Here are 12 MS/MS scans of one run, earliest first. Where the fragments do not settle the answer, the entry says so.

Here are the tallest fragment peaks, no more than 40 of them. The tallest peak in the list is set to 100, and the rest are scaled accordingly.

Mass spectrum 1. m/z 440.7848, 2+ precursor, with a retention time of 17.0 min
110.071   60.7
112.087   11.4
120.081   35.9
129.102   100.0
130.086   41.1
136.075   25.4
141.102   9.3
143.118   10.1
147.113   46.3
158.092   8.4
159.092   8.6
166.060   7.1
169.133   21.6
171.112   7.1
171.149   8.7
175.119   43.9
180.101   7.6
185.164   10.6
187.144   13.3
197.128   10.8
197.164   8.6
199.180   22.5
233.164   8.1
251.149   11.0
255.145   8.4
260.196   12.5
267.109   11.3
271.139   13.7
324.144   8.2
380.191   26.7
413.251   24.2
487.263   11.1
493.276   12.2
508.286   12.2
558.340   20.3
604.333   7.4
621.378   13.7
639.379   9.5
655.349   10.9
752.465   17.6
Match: KLEHLLK (prob. 98%)
What each peak is: 147.113 y1; 260.196 y2; 639.379 y5; 752.465 y6; 508.286 b4; 621.378 b5; 129.102 y1-H2O; 130.086 y1-NH3; 380.191 int. LEH; 493.276 int. LEHL; 110.071 imm. H

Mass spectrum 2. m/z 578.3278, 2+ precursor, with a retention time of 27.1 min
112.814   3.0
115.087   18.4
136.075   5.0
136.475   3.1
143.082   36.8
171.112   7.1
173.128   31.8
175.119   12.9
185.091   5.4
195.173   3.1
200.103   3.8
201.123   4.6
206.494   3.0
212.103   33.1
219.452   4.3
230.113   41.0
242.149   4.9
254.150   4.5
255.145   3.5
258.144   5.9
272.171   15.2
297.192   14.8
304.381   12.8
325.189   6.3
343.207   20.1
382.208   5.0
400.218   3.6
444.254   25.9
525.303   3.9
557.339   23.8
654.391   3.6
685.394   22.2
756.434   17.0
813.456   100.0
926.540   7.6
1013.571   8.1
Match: AASLGAQLTAPR (prob. 99%)
What each peak is: 175.119 y1; 272.171 y2; 343.207 y3; 444.254 y4; 557.339 y5; 685.394 y6; 756.434 y7; 926.540 y9; 1013.571 y10; 143.082 b2; 230.113 b3; 400.218 b5; 255.145 y2-NH3; 212.103 b3-H2O; 325.189 b4-H2O; 382.208 b5-H2O; 115.087 a2; 171.112 int. LG; 173.128 int. SL-CO; 200.103 int. AQ; 201.123 int. SL; 242.149 int. QL; 258.144 int. SLG

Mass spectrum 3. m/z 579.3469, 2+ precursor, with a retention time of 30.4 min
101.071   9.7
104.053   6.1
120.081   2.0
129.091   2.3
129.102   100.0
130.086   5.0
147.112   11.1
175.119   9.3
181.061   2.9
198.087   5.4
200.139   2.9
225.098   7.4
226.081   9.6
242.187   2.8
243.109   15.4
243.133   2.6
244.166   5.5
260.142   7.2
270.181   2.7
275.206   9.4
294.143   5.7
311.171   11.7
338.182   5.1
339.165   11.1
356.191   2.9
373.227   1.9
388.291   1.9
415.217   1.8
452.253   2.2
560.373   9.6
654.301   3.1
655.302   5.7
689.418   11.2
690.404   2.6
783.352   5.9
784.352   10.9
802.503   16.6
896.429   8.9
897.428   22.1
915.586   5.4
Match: QNILEATLKK (prob. 99%)
What each peak is: 147.112 y1; 275.206 y2; 388.291 y3; 560.373 y5; 689.418 y6; 802.503 y7; 915.586 y8; 243.109 b2; 356.191 b3; 129.102 y1-H2O; 130.086 y1-NH3; 225.098 b2-H2O; 226.081 b2-NH3; 338.182 b3-H2O; 339.165 b3-NH3; 452.253 b4-NH3; 101.071 a1; 415.217 int. LEAT

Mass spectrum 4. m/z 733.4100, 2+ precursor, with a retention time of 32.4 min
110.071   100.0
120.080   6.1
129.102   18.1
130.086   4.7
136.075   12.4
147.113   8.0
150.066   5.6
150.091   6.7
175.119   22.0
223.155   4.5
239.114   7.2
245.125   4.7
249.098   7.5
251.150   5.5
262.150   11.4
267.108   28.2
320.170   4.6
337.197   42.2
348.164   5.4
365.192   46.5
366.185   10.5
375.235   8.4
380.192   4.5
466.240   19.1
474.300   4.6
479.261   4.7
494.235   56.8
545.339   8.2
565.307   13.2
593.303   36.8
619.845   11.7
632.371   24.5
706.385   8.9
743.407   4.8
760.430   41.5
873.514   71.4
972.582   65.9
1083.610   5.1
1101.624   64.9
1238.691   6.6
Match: GGLHEVIQSAVISR (prob. 99%)
What each peak is: 175.119 y1; 262.150 y2; 375.235 y3; 474.300 y4; 545.339 y5; 632.371 y6; 760.430 y7; 873.514 y8; 972.582 y9; 1101.624 y10; 1238.691 y11; 619.845 y11^2; 365.192 b4; 494.235 b5; 593.303 b6; 706.385 b7; 245.125 y2-NH3; 743.407 y7-NH3; 1083.610 y10-H2O; 337.197 a4; 466.240 a5; 565.307 a6; 223.155 int. LH-CO; 239.114 int. HE-CO; 249.098 int. HE-H2O; 251.150 int. LH; 267.108 int. HE; 380.192 int. LHE; 479.261 int. LHEV; 110.071 imm. H

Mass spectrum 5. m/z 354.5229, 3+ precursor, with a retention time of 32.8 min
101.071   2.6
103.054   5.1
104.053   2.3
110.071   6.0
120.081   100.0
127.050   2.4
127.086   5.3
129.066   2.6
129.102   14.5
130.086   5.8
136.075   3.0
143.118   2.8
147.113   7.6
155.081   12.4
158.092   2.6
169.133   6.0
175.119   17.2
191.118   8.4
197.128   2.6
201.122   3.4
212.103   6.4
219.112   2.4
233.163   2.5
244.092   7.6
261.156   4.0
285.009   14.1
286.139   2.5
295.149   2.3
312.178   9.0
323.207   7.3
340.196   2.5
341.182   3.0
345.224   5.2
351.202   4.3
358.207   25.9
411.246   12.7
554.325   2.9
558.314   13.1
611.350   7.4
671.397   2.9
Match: FAGDLFVHR (prob. 99%)
What each peak is: 175.119 y1; 312.178 y2; 411.246 y3; 558.314 y4; 671.397 y5; 219.112 b2; 158.092 y1-NH3; 295.149 y2-NH3; 191.118 a2; 101.071 int. AG-CO; 129.066 int. AG; 244.092 int. AGD; 286.139 int. GDL; 110.071 imm. H; 120.081 imm. F

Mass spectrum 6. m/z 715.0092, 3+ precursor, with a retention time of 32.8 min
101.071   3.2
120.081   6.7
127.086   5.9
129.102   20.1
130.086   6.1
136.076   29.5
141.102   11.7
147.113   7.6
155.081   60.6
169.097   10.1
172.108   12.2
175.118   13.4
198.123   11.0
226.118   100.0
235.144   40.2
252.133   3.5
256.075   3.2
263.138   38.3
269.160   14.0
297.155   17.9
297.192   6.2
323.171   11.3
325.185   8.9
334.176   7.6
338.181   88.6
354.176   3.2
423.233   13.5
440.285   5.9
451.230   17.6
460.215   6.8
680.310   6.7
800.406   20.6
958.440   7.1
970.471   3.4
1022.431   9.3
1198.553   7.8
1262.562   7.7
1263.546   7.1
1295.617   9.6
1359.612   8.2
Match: VYAPGAPGAPPMSM[Oxidation]PHLDYR (prob. 60%); or VYAPGAPGAPPM[Oxidation]SMPHLDYR (prob. 30%)
What each peak is (best match): 175.118 y1; 338.181 y2; 800.406 y6; 1262.562 y10; 1359.612 y11; 680.310 y11^2; 263.138 b2; 334.176 b3; 970.471 y8-CH4SO; 1295.617 y11-CH4SO; 235.144 a2; 226.118 int. APG; 297.155 int. APGA; 323.171 int. PGAP; 451.230 int. PGAPGA; 136.076 imm. Y

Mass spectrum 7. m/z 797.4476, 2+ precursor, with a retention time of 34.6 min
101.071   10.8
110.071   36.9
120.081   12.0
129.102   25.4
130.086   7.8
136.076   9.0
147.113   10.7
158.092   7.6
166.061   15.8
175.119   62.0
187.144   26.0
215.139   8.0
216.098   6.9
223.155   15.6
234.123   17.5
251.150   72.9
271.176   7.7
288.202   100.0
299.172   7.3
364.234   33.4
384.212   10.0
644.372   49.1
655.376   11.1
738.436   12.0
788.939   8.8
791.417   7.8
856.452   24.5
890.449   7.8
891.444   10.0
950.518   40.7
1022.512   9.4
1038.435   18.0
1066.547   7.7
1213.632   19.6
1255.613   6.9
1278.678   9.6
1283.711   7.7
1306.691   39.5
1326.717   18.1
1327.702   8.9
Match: LHLFARPDVAGELR (prob. 90%)
What each peak is: 175.119 y1; 288.202 y2; 644.372 y6; 856.452 y8; 251.150 b2; 364.234 b3; 738.436 b6; 950.518 b8; 1306.691 b12; 158.092 y1-NH3; 271.176 y2-NH3; 1213.632 y11-NH3; 1326.717 y12-NH3; 223.155 a2; 788.939 precursor-NH3^2; 110.071 imm. H; 120.081 imm. F

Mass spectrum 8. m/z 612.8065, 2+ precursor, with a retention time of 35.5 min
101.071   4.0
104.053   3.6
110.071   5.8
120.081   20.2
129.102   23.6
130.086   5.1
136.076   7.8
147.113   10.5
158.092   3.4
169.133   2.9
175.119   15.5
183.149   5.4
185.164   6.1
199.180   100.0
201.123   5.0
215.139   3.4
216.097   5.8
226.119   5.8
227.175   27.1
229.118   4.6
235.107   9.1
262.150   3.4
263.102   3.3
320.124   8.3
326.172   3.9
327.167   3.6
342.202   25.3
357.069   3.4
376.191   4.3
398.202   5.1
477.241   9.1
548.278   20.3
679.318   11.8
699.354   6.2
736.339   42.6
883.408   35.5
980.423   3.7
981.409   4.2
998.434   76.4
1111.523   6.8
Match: IIDFGMATNSR (prob. 99%)
What each peak is: 175.119 y1; 262.150 y2; 376.191 y3; 477.241 y4; 548.278 y5; 679.318 y6; 736.339 y7; 883.408 y8; 998.434 y9; 1111.523 y10; 227.175 b2; 342.202 b3; 158.092 y1-NH3; 980.423 y9-H2O; 981.409 y9-NH3; 199.180 a2; 201.123 int. ID-CO; 216.097 int. TN; 229.118 int. ID; 235.107 int. DF-CO; 263.102 int. DF; 320.124 int. DFG; 104.053 imm. M; 120.081 imm. F

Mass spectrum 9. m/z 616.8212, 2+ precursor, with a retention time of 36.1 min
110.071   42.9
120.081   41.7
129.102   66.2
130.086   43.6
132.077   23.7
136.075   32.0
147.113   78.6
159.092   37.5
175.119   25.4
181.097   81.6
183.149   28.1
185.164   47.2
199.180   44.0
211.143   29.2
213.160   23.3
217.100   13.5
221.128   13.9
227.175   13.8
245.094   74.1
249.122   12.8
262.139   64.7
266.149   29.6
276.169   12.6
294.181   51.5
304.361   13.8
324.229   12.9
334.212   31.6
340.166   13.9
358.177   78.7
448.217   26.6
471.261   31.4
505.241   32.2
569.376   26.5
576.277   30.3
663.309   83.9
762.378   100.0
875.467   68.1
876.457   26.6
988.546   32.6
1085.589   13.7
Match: M[Oxidation]PLIVSAGWDK (prob. 99%)
What each peak is: 147.113 y1; 262.139 y2; 448.217 y3; 505.241 y4; 576.277 y5; 663.309 y6; 762.378 y7; 875.467 y8; 988.546 y9; 1085.589 y10; 245.094 b2; 358.177 b3; 471.261 b4; 129.102 y1-H2O; 130.086 y1-NH3; 181.097 b2-CH4SO; 294.181 b3-CH4SO; 340.166 b3-H2O; 217.100 a2; 183.149 int. PL-CO; 185.164 int. IV-CO; 199.180 int. LI-CO; 211.143 int. PL; 213.160 int. IV; 227.175 int. LI; 324.229 int. PLI; 159.092 imm. W

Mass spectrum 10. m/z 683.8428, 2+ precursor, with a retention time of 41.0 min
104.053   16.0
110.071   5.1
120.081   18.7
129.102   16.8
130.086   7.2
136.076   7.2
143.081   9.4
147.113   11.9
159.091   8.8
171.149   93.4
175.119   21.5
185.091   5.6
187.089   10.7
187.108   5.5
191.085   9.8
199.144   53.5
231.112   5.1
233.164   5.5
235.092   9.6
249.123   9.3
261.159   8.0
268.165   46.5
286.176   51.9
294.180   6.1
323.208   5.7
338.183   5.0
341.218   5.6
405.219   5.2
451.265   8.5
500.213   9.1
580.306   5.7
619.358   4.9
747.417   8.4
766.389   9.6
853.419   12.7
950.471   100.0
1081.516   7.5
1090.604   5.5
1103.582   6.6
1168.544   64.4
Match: VVSMPSWELYR (prob. 99%)
What each peak is: 175.119 y1; 338.183 y2; 451.265 y3; 580.306 y4; 766.389 y5; 853.419 y6; 950.471 y7; 1081.516 y8; 1168.544 y9; 199.144 b2; 286.176 b3; 268.165 b3-H2O; 171.149 a2; 185.091 int. PS; 187.108 int. VS; 500.213 int. PSWE; 104.053 imm. M; 136.076 imm. Y; 159.091 imm. W

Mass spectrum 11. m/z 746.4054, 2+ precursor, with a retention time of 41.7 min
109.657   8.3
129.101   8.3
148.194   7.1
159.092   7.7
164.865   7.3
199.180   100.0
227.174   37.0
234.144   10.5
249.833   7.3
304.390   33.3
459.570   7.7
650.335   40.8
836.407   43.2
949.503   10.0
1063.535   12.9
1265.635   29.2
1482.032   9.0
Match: ILTTNLWSSELSK (prob. 99%)
What each peak is: 234.144 y2; 650.335 y6; 836.407 y7; 949.503 y8; 1063.535 y9; 1265.635 y11; 227.174 b2; 129.101 y1-H2O; 199.180 a2; 159.092 imm. W

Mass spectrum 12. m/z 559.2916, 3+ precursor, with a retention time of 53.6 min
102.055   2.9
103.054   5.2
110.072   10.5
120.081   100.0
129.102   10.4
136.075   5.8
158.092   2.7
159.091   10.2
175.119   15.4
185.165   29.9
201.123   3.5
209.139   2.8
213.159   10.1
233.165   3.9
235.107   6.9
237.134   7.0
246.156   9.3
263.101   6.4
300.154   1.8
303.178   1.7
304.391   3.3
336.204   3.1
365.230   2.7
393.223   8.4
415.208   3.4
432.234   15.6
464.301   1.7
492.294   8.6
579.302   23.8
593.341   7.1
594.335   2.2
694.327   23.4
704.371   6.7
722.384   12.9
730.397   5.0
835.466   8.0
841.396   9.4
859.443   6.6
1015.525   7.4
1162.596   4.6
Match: GVVHVTELFDFWAR (prob. 99%)
What each peak is: 175.119 y1; 246.156 y2; 432.234 y3; 579.302 y4; 694.327 y5; 841.396 y6; 393.223 b4; 492.294 b5; 593.341 b6; 722.384 b7; 835.466 b8; 158.092 y1-NH3; 415.208 y3-NH3; 704.371 b7-H2O; 129.102 a2; 365.230 a4; 464.301 a5; 201.123 int. VT; 209.139 int. VH-CO; 235.107 int. FD-CO; 237.134 int. VH; 263.101 int. FD; 336.204 int. VVH; 102.055 imm. E; 110.072 imm. H; 120.081 imm. F; 159.091 imm. W

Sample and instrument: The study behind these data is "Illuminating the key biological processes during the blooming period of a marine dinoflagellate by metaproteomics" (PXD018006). The sample derives from Prorocentrum donghaiense. The digestion used trypsin. For these measurements the instrument was Q Exactive HF and fragmentation was done by HCD.